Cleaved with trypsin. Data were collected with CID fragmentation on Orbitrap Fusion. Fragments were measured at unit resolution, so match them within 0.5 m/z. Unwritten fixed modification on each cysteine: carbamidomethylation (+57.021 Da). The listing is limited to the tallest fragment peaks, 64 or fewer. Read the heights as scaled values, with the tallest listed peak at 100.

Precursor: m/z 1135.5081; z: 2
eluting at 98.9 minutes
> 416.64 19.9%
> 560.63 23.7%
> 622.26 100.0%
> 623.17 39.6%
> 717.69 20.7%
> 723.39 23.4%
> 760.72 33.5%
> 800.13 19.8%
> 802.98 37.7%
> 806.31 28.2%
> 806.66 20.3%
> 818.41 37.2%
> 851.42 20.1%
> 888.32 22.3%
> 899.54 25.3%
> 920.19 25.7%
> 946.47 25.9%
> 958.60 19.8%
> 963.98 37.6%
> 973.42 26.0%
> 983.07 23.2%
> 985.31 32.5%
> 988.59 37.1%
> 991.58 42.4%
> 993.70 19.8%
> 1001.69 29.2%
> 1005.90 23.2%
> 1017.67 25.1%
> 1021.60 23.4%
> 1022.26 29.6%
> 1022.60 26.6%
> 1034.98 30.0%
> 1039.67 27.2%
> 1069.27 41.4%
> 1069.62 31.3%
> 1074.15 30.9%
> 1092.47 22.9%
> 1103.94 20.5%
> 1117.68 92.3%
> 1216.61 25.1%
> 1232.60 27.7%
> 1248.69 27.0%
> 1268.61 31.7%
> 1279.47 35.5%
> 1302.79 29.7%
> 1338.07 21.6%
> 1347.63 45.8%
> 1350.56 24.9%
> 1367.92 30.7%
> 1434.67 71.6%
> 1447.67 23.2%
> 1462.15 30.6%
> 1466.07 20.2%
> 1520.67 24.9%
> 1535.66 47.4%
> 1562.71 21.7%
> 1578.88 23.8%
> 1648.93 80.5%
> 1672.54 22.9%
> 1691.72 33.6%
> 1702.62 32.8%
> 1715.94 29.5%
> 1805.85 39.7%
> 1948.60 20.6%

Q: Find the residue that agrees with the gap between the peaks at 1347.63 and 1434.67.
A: The observed gap, 87.04, agrees with the residue mass of serine (S), 87.03.

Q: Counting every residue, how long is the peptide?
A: Number of residues: 21.

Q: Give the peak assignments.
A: y5 622.26 | y5 isotope 623.17 | y7 806.31 | b8-H2O 818.41 | y9-H2O 973.42 | y19++ 988.59 | y9 991.58 | y11 1232.60 | b12 1279.47 | y12 1347.63 | b13 1350.56 | y13 1434.67 | b14-NH3 1447.67 | b15 1535.66 | y14 1562.71 | y17 1805.85

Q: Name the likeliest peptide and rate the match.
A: YMGLDGAQSDQLANAITDCAR
Conf.: confident